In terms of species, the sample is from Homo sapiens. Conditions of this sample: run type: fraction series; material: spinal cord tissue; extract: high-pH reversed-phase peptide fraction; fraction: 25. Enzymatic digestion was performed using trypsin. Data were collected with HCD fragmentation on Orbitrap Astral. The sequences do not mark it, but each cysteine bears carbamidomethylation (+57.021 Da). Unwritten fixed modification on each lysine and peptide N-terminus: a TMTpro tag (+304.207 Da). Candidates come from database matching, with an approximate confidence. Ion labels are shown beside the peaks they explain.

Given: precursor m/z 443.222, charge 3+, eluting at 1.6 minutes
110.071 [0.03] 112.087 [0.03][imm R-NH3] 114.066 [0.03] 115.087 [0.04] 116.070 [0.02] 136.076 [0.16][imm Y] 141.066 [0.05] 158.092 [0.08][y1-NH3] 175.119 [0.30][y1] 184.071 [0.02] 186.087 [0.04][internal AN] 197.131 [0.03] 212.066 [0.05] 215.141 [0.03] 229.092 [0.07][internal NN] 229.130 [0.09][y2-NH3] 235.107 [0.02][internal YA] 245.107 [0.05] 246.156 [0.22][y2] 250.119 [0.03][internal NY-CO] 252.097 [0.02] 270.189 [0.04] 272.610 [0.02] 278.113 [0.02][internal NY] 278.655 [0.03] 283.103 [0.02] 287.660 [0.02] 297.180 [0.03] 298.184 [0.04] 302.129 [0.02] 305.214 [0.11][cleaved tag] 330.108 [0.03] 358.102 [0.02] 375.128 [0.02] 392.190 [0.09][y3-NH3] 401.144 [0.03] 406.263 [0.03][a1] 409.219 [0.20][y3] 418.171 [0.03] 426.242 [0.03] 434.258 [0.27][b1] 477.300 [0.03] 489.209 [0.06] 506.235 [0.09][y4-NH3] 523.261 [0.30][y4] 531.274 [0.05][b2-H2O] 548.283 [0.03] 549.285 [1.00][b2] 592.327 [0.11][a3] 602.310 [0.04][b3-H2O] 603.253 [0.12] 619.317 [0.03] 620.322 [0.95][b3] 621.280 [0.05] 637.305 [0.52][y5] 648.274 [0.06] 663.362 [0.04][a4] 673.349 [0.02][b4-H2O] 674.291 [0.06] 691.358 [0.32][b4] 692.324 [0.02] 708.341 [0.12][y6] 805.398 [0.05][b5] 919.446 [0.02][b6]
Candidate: EDAANNYAR
Probability correct: 0.99
Molecular formula: C49[13C]7H87N15[15N]2O20; Calculated monoisotopic mass: 1326.6489 Da; Explained intensity: 82%; Backbone bonds with an ion: 8 of 8; Neutral mass: 1326.644 Da